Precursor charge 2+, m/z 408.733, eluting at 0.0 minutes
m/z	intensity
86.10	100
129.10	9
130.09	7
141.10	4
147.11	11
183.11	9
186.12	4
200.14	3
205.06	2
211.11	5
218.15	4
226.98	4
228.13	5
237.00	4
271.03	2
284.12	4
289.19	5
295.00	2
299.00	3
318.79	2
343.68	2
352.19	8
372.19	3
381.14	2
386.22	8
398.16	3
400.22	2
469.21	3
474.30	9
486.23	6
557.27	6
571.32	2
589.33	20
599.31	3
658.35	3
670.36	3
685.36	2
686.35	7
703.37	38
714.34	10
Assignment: LNDK[Carbamidomethyl]AAK [fairly confident, 85%]
Mods: carbamidomethylation on K4
Elemental formula: C34H61N11O12
Theoretical neutral mass: 815.4501 Da
Bond coverage: 6 of 6
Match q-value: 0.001
Precursor neutral mass: 815.451 Da
Order not fixed by the main ion series: none
Marked peaks: 86.10 -> Imm-L/I, 129.10 -> y1-H2O, 130.09 -> y1-NH3, 147.11 -> y1, 200.14 -> a2, 211.11 -> b2-NH3, 218.15 -> y2, 228.13 -> b2, 289.19 -> y3, 343.68 -> y6-NH3^2+, 352.19 -> y6^2+, 372.19 -> internal DK[Carbamidomethyl]A, 400.22 -> prec-NH3^2+, 474.30 -> y4, 486.23 -> internal NDK[Carbamidomethyl]A, 571.32 -> y5-H2O, 589.33 -> y5, 599.31 -> b5, 670.36 -> b6, 685.36 -> y6-H2O, 686.35 -> y6-NH3, 703.37 -> y6

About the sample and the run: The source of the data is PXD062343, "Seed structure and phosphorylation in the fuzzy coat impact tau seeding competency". The sample was prepared from Homo sapiens. The study asks how tau filament core structure and phosphorylation of the disordered fuzzy coat affect tau seeding in primary neurons and mice. For the proteomics part, tau was phosphorylated in vitro with single kinases (CK1 delta, GSK3 beta, SAPK4) or a combination of all three. Excised gel bands were analysed by LC-MS/MS to map phosphorylation sites against untreated tau, with one run per treatment. Sample conditions: treatment: GSK3 beta + SAPK4 (MAPK13) + CK1 delta kinases. The peptides come from proteins digested with trypsin. The measurements used Orbitrap Exploris 480 as the mass spectrometer and HCD for fragmentation.